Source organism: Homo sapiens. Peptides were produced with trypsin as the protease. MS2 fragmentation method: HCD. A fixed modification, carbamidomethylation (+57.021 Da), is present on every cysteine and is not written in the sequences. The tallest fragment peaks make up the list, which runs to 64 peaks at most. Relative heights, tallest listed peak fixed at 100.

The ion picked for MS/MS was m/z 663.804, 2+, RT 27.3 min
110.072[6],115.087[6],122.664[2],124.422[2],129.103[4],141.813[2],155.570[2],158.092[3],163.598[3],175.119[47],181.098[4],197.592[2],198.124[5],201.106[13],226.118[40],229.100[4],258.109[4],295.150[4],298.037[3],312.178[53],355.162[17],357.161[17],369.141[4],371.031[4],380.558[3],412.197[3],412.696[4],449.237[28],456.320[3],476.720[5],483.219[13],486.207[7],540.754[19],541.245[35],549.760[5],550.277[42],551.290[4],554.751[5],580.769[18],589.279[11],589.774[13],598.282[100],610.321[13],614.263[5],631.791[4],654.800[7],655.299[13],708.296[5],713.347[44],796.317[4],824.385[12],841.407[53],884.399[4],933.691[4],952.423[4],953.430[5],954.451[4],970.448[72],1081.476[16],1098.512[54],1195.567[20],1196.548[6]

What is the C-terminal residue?
R (arginine).

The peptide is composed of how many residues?
Length: 10 residues.

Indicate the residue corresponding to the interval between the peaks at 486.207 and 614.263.
Gap 128.056: glutamine (Q), residue mass 128.059.

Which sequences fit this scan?
  MPQEQYTHHR (0.99)

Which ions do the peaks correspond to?
immonium H at 110.072, y1-NH3 at 158.092, y1 at 175.119, internal-PQ-CO at 198.124, a2 at 201.106, internal-PQ at 226.118, b2 at 229.100, internal-QE at 258.109, y2-NH3 at 295.150, y2 at 312.178, internal-PQE at 355.162, b3 at 357.161, y6-H2O++ at 412.197, y6-NH3++ at 412.696, y3 at 449.237, y7-H2O++ at 476.720, internal-PQEQ at 483.219, b4 at 486.207, y8-H2O++ at 540.754, y8-NH3++ at 541.245, y8++ at 549.760, y4 at 550.277, y9-H2O++ at 589.279, y9-NH3++ at 589.774, y9++ at 598.282, b5 at 614.263, parent-H2O++ at 654.800, parent-NH3++ at 655.299, y5 at 713.347, y6-NH3 at 824.385, y6 at 841.407, y7-H2O at 952.423, y7-NH3 at 953.430, y7 at 970.448, y8-NH3 at 1081.476, y8 at 1098.512, y9 at 1195.567

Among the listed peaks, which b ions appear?
b2, b3, b4 and b5.

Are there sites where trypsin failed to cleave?
No missed cleavages.

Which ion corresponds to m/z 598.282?
Peak m/z 598.282 -> y9++: the last 9 residues (PQEQYTHHR), charge 2+.

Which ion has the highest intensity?
m/z 598.282 is labelled y9++, which refers to the last 9 residues (PQEQYTHHR), charge 2+.